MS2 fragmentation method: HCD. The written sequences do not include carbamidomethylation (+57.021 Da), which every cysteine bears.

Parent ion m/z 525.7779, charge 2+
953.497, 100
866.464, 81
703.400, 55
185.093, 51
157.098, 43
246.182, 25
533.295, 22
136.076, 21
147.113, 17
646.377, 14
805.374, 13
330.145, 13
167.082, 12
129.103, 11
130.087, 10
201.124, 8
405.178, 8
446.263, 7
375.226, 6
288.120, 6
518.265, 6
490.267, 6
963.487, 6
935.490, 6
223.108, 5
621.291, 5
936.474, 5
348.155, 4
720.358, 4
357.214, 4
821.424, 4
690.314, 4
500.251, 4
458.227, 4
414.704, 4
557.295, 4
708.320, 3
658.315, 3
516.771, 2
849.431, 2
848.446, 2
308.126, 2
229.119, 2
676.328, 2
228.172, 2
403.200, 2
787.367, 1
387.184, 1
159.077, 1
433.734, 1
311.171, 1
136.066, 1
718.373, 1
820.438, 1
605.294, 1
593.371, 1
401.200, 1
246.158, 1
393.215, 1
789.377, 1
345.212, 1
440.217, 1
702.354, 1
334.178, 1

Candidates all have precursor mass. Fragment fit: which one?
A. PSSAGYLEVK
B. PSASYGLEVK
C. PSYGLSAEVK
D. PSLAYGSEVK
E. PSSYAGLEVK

C: PSYGLSAEVK. The counts of b and y ions that match are 9 for A, 9 for B, 17 for C, 9 for D and 9 for E.

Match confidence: very strong, 99%
What each peak is:
y1-18 129.103
y1-17 130.087
imm Y 136.076
y1 147.113
a2 157.098
int(SA) 159.077
b2-18 167.082
b2 185.093
int(LS) 201.124
y2-18 228.172
int(EV) 229.119
y2 246.182
int(SAE) 288.120
int(SYG) 308.126
b3-18 330.145
int(YGL) 334.178
b3 348.155
y3-18 357.214
y3 375.226
b4 405.178
y8^2 433.734
y4 446.263
a5 490.267
b5-18 500.251
precursor-18^2 516.771
b5 518.265
y5 533.295
b6 605.294
y6 646.377
b7-18 658.315
b7 676.328
y7 703.400
b8-18 787.367
b8 805.374
y8-18 848.446
y8-17 849.431
y8 866.464
y9-18 935.490
y9-17 936.474
y9 953.497